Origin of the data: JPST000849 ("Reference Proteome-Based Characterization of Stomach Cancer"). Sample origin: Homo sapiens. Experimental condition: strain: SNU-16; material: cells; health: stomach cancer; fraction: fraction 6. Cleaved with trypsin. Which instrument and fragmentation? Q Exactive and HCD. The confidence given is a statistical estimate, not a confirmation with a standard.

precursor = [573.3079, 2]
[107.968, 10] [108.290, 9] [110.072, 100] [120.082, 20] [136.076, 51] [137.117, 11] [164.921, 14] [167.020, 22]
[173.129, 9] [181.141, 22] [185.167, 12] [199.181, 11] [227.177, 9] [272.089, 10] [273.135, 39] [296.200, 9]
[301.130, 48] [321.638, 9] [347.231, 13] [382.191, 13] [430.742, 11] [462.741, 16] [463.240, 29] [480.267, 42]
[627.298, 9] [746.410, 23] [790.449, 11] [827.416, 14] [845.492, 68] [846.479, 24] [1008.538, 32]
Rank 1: HYVYSTLTR[+6.0201] (firm, 99%)
Theoretical neutral mass: 1144.5972 Da | Precursor mass error: +3.5 ppm | Matched intensity: 55% | Cleavages seen: 4 of 8 | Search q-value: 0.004 | Protein match: Protein FAM83B (FAM83B, Q5T0W9) | Taxon: Homo sapiens
What each peak is:
110.072 → H immonium
136.076 → Y immonium
181.141 → y1
273.135 → a2
301.130 → b2
382.191 → b3-H2O
746.410 → y6
845.492 → y7
1008.538 → y8